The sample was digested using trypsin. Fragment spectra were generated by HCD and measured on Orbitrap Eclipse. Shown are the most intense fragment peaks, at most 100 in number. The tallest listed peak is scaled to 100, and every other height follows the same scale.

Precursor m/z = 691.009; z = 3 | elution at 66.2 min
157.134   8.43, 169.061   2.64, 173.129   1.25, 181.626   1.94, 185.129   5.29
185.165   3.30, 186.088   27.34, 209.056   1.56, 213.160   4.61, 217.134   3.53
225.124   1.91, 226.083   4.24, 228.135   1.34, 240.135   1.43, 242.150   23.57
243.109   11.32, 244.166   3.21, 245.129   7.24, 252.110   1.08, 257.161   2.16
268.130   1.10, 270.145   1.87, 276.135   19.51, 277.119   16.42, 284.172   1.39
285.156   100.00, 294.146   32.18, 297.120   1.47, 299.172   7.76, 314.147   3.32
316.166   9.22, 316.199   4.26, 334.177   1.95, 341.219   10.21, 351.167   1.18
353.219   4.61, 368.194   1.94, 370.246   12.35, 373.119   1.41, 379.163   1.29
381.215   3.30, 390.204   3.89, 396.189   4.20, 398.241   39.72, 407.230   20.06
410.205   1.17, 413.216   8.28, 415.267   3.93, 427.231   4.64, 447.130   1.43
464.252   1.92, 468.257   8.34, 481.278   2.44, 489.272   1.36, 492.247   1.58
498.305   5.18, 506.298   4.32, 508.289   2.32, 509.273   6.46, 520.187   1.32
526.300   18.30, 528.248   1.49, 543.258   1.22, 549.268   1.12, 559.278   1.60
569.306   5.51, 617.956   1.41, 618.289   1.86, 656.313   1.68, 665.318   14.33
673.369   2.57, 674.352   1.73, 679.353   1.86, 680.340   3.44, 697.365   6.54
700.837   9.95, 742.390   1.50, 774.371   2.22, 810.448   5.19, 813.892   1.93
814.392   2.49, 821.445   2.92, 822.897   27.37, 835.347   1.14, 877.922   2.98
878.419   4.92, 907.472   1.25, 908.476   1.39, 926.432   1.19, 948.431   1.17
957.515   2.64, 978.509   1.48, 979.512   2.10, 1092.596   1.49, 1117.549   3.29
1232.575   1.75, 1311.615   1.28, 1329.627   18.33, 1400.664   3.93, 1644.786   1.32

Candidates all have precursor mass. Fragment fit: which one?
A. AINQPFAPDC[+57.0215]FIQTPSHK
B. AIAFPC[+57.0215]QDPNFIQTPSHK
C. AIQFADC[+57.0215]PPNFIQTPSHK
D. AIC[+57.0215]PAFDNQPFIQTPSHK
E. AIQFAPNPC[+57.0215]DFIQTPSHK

The answer is A, AINQPFAPDC[+57.0215]FIQTPSHK.

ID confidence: firm, 99%
Fragment ions:
ion	m/z
a2	157.134
b2	185.129
int. PF-CO	217.134
int. IN	228.135
int. IQ	242.150
int. NQ	243.109
int. PF	245.129
y2	284.172
y5 2+	285.156
b3	299.172
int. PFA	316.166
int. PDC[+57.0215]	373.119
b4-NH3	410.205
b4	427.231
y4	468.257
int. PDC[+57.0215]F	520.187
int. PFAPD	528.248
y9 2+	559.278
y5	569.306
y11-H2O 2+	656.313
y11 2+	665.318
y6-H2O	679.353
y6-NH3	680.340
y6	697.365
y12 2+	700.837
b7	742.390
y13 2+	774.371
y7	810.448
y14-H2O 2+	813.892
y14-NH3 2+	814.392
y14 2+	822.897
y15-H2O 2+	877.922
y15-NH3 2+	878.419
y8	957.515
y9	1117.549
y10	1232.575
y11-H2O	1311.615
y11	1329.627
y12	1400.664
y14	1644.786